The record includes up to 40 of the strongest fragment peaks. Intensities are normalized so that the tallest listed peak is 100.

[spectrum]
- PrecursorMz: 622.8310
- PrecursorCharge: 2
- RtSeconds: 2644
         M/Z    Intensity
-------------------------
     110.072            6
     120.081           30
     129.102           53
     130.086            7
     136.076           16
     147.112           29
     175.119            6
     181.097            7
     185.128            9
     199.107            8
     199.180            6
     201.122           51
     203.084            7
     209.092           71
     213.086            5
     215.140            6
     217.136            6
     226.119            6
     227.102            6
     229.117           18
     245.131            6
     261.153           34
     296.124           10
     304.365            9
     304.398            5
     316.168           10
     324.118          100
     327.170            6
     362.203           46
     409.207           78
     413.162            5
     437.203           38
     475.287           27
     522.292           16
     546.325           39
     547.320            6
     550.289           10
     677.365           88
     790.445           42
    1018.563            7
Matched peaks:
147.112,y1 +K
261.153,y2 +N
362.203,y3 +T
475.287,y4 +L
546.325,y5 +A
677.365,y6 +M
790.445,y7 +I
1018.563,y9 +DL
227.102,b2 +EP
129.102,y1-H2O
130.086,y1-NH3
209.092,b2-H2O
324.118,b3-H2O
437.203,b4-H2O
550.289,b5-H2O
199.107,a2
185.128,internal-AL
201.122,internal-DL-CO
203.084,internal-MA
213.086,internal-PD
215.140,internal-LT
217.136,internal-IM-CO
229.117,internal-DL
245.131,internal-IM
316.168,internal-IMA
Peptide candidates:
- EPDLIMALTNK (very high, 99%)
Calculated monoisotopic mass: 1243.6482 Da | Intensity explained: 77% | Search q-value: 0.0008 | Source protein: UVR domain-containing protein (PCOR1329_LOCUS60565, A0ABN9VRF1) | Location: 217-227 | Neutral mass: 1243.647 Da | Order not shown by the fragments: E1-P2, D3-L4

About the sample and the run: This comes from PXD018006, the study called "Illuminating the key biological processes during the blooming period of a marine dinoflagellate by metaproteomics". Species: Prorocentrum donghaiense. enzyme=trypsin. Recorded with HCD fragmentation (instrument: Q Exactive HF).